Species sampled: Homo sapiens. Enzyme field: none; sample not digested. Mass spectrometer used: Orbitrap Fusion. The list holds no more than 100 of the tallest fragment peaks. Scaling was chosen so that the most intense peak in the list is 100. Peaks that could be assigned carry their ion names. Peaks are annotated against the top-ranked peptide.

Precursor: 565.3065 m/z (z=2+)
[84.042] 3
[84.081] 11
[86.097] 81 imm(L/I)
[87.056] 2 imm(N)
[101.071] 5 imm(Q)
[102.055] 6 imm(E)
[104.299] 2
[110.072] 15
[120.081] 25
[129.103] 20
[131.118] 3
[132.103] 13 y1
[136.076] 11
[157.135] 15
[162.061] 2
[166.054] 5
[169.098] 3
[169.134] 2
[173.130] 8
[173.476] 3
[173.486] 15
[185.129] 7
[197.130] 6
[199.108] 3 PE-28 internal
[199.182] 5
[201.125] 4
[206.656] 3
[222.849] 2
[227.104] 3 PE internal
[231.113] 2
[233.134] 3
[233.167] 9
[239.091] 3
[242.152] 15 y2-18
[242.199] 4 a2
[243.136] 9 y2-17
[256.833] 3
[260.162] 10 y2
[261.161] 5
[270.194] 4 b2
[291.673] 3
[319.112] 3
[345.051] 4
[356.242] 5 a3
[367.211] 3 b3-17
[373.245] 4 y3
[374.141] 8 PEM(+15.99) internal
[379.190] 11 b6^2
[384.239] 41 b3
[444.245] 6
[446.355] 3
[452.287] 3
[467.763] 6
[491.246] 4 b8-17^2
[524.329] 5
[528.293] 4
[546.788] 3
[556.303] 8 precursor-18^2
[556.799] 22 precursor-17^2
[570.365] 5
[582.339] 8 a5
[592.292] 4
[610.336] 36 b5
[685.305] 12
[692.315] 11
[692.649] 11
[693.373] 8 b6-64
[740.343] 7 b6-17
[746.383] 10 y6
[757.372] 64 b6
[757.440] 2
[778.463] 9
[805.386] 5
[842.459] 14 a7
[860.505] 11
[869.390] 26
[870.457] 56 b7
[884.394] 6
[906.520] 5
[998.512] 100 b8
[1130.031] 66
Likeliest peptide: RLNPEM(+15.99)LQI
P(correct): 0.99
Precursor mass error: +2.0 ppm
Bonds covered: 6 of 8
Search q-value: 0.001
Source protein: Transformation/transcription domain-associated protein (TRRAP, Q9Y4A5)
Residues: 3690-3698
Precursor neutral mass: 1128.598 Da